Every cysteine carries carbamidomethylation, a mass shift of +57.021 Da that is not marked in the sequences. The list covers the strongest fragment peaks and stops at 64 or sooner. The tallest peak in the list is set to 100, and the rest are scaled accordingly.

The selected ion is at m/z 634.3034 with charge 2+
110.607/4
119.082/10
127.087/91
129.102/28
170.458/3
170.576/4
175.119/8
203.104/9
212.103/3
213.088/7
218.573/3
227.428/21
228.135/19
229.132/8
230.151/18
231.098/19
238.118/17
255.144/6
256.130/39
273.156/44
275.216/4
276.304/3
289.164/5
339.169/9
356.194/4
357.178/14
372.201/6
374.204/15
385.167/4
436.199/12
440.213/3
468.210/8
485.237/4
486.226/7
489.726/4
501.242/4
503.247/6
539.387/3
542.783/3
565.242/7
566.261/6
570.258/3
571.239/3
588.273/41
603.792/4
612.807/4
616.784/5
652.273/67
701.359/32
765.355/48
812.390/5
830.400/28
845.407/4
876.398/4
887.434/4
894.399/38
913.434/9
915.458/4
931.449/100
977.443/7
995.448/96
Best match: TK[Carbamyl]TEISEM[Oxidation]NR
Estimated confidence: 85%
Close rivals: n/a
Modified residues: carbamylation on K2 and oxidation on M8; Chemical formula: C49H86N16O21S; Monoisotopic mass: 1266.5874 Da; Precursor error: +3.8 ppm; Matched intensity: 67%; Bonds covered: 8 of 9; Measured neutral mass: 1266.592 Da; Order not shown by the fragments: T1-K2
Peak labels: y1 = 175.119 | y2 = 289.164 | y3 = 436.199 | y4 = 565.242 | y5 = 652.273 | y6 = 765.355 | y7 = 894.399 | y8 = 995.448 | b2 = 273.156 | b3 = 374.204 | b4 = 503.247 | y3-64 = 372.201 | y4-64 = 501.242 | y5-64 = 588.273 | y6-64 = 701.359 | y7-64 = 830.400 | y8-64 = 931.449 | y8-18 = 977.443 | b2-18 = 255.144 | b2-17 = 256.130 | b3-18 = 356.194 | b3-17 = 357.178 | b4-18 = 485.237 | TE-28 internal = 203.104 | TE-18 internal = 213.088 | TE internal = 231.098

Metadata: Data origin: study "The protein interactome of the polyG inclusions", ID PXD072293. Organism of origin: Homo sapiens. Recorded for this sample: strain: HEK293T; material: cells; genotype: nuclear polyG-EGFP overexpression; treatment: transfection with polyG-EGFP plasmid; time: 48 hours post transfection; extract: purified sarcosyl-insoluble inclusion fraction. The protease used was trypsin. MS/MS on timsTOF Pro, fragmentation by HCD.